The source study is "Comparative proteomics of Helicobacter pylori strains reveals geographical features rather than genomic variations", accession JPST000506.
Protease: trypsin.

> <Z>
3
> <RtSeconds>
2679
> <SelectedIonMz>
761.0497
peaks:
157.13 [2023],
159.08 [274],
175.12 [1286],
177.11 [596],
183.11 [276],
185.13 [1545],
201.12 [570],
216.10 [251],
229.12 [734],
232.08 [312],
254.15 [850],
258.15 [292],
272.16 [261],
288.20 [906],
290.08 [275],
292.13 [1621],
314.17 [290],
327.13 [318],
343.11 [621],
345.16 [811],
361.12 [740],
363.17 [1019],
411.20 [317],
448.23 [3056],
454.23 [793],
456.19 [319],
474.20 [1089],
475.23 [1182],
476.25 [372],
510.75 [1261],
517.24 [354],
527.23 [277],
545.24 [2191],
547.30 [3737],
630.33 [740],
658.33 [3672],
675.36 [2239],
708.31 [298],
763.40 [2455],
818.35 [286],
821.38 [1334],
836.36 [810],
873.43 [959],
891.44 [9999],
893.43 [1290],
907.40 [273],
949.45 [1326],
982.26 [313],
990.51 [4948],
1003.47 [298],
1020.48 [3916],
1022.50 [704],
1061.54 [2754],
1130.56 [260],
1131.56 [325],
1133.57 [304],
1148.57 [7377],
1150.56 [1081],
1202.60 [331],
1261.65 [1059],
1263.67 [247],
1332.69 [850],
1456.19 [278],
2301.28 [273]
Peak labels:
ion	m/z
y1	175.12
y2	288.20
y3	448.23
y4	547.30
y5	675.36
y7	891.44
y8	990.51
y9	1061.54
y10	1148.57
y11	1261.65
y12	1332.69
b2	185.13
b3	314.17
b4	474.20
b5	545.24
b6	658.33
b7	821.38
b8	949.45
b9	1020.48
b10	1133.57
y7-H2O	873.43
y10-H2O	1130.56
b4-H2O	456.19
b5-H2O	527.23
a2	157.13
a5	517.24
a6	630.33
internal SA	159.08
internal IS-H2O	183.11
internal IS	201.12
internal SQ	216.10
internal VE	229.12
internal C[Carbamidomethyl]A	232.08
internal AIS-H2O	254.15
internal SAV	258.15
internal AIS	272.16
internal EC[Carbamidomethyl]	290.08
internal YQ	292.13
internal EC[Carbamidomethyl]A-H2O	343.11
internal C[Carbamidomethyl]AI	345.16
internal EC[Carbamidomethyl]A	361.12
internal YQA	363.17
internal AIYQ	476.25
y10-H2O M+1	1131.56
Best match: AIEC[Carbamidomethyl]AIYQAISAVESQVC[Carbamidomethyl]LR
P(correct): 99%
Alternative assignments: none
Modifications: carbamidomethylation on C4 and carbamidomethylation on C18
Formula: C97H161N27O32S2
Mass error: +1.3 ppm
Bonds covered: 17 of 19
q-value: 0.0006
Neutral mass: 2280.127 Da